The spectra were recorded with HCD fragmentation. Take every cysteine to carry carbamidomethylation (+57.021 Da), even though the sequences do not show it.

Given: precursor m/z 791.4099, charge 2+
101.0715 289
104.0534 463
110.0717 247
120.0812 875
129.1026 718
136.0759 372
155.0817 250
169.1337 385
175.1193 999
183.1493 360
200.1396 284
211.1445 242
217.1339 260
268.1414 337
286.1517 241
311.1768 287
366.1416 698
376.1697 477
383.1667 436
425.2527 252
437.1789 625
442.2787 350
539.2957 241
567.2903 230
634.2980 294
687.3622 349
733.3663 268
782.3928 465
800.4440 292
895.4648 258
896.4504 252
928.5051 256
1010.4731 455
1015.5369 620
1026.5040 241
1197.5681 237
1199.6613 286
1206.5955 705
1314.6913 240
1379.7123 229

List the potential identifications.
(-17.03)-QRDALSQLMNGPIR
Confidence: 99%

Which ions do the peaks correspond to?
175.1193,y1 +R
442.2787,y4 +GPI
687.3622,y6 +MN
800.4440,y7 +L
928.5051,y8 +Q
1015.5369,y9 +S
1199.6613,y11 +AL
1314.6913,y12 +D
268.1414,b2 +(-17.03)-QR
383.1667,b3 +D
567.2903,b5 +AL
895.4648,b8 +SQL
1026.5040,b9 +M
1197.5681,b11 +NG
425.2527,y4-NH3
539.2957,y5-NH3
366.1416,b3-NH3
437.1789,b4-NH3
155.0817,int GP
183.1493,int PI-CO
211.1445,int PI
101.0715,imm(Q)
104.0534,imm(M)

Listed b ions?
b2, b3, b5, b8, b9 and b11.

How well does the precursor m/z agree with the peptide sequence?
Theory gives m/z 791.4119; the error is then -2.6 ppm.

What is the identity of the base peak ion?
The peak at m/z 175.1193 is y1: the last residue (R), charge 1+.